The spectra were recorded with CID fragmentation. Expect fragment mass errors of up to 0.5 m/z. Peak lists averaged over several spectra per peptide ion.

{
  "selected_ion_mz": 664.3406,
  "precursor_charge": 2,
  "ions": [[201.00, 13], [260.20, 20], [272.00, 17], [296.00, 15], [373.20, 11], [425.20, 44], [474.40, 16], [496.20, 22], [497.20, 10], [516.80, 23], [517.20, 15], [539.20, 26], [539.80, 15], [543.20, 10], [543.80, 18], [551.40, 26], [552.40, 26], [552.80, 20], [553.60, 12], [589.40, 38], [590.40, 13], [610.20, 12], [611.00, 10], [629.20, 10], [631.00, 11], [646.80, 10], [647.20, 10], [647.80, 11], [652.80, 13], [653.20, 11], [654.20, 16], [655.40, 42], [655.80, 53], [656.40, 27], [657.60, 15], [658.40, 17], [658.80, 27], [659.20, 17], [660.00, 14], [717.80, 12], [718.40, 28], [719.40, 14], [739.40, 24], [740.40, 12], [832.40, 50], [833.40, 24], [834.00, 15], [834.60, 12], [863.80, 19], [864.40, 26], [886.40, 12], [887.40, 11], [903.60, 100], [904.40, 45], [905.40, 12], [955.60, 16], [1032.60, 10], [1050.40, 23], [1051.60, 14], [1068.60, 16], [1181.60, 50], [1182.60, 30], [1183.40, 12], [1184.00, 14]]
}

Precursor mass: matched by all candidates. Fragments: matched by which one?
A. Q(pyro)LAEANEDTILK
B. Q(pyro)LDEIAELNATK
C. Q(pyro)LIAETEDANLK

Option A: Q(pyro)LAEANEDTILK. In terms of matched b and y ions, the counts are 18 for A, 3 for B and 5 for C.

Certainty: 99%
Peak identities:
260.20	y(2)
373.20	y(3)
474.40	y(4)
589.40	y(5)
718.40	y(6)
832.40	y(7)
903.60	y(8)
1032.60	y(9)
516.80	y(9)^2+
552.40	y(10)^2+
425.20	b(4)
496.20	b(5)
610.20	b(6)
739.40	b(7)
1068.60	b(10)
1181.60	b(11)
1050.40	b(10)-H2O
655.80	p-H2O^2+
497.20	b(5) isotope
590.40	y(5) isotope
719.40	y(6) isotope
740.40	b(7) isotope
833.40	y(7) isotope
904.40	y(8) isotope
1051.60	b(10)-H2O isotope
1182.60	b(11) isotope